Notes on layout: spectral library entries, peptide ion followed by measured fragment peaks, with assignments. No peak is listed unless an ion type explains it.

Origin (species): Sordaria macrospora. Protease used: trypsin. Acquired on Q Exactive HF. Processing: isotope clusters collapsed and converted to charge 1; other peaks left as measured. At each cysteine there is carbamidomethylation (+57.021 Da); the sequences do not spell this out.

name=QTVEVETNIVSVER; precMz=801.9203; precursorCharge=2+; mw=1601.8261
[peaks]
173.1292,16% TV-CO internal / 175.1195,50% y(1) / 183.1138,17% TV-H2O internal / 201.1239,29% TV internal / 202.1196,26% a(2)
211.1084,3% VE-H2O internal / 212.1037,73% b(2)-H2O / 213.0875,18% b(2)-NH3 / 229.1190,69% VE internal / 230.1142,50% b(2)
304.1625,15% y(2) / 311.1723,38% b(3)-H2O / 312.1540,29% b(3)-NH3 / 329.1850,18% b(3) / 330.1674,11% TVE internal
403.2303,4% y(3) / 440.2149,29% b(4)-H2O / 441.1989,43% b(4)-NH3 / 458.2241,18% b(4) / 490.2622,56% y(4)
539.2830,11% b(5)-H2O / 540.2729,6% b(5)-NH3 / 589.3329,40% y(5) / 668.3265,10% b(6)-H2O / 702.4147,11% y(6)
816.4606,18% y(7) / 917.5077,57% y(8) / 1028.5387,6% y(9)-H2O / 1029.5166,3% y(9)-NH3 / 1046.5493,100% y(9)
1145.6134,48% y(10) / 1274.6638,33% y(11) / 1373.7424,20% y(12) / 1474.7861,3% y(13)
END
Estimated confidence: very high, 99%